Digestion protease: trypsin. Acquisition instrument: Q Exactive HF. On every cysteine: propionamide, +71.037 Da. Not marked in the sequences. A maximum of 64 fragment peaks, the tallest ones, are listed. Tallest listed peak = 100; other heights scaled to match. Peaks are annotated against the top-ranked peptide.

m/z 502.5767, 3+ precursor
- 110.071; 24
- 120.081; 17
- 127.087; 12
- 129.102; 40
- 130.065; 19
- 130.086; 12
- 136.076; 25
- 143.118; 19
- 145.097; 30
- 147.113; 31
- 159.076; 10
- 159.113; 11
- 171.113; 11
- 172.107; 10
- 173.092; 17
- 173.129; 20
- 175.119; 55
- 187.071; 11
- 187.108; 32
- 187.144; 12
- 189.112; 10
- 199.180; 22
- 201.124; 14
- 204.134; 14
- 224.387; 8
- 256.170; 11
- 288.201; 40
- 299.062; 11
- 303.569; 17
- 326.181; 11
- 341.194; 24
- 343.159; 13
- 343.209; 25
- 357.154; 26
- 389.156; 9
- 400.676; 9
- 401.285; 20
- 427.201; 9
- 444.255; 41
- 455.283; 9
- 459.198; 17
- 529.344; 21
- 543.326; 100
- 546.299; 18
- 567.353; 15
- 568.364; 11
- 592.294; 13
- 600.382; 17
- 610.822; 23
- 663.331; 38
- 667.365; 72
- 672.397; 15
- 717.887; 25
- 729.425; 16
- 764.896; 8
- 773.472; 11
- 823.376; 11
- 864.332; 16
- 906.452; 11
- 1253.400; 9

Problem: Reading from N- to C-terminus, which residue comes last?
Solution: The residue is arginine (R).

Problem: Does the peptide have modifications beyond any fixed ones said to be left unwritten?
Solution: Yes, this peptide carries oxidation on M6.

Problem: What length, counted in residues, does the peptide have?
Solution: Residue count: 13.

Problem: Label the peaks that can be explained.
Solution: y1+ at 175.119, y3+ at 343.209, y3++ at 172.107, y4+ at 444.255, y5+ at 543.326, y7+ at 729.425, b6++ at 389.156, b7+ at 864.332, y3-NH3+ at 326.181

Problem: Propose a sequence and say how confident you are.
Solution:
- GDRDWM(ox)SVVTPAR: near certain